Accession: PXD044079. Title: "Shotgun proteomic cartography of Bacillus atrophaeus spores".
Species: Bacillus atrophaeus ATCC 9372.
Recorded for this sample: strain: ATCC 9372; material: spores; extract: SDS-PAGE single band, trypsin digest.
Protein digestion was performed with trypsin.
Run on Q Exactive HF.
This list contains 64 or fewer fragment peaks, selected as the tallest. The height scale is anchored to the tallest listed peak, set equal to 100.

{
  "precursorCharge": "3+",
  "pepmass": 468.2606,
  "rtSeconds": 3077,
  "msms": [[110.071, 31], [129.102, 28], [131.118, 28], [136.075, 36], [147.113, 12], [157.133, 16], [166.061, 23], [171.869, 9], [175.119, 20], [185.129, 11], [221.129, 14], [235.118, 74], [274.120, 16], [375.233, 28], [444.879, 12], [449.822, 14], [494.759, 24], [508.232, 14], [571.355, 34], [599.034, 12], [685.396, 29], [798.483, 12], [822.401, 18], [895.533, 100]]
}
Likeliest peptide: IC[Carbamidomethyl]PHPINPVTVR (0.99)
Modifications: carbamidomethylation on C2
Formula: C62H103N19O16S
Monoisotopic mass: 1401.7551 Da
Share of listed intensity explained: 58%
Cleavages seen: 7 of 11
Neutral mass: 1401.760 Da
Order taken from the database: I1-C2, P3-H4, P8-V9, T10-V11
Explained peaks: imm. H 110.071, y1 175.119, int PH 235.118, b2 274.120, y3 375.233, b4 508.232, y5 571.355, y6 685.396, y7 798.483, y8 895.533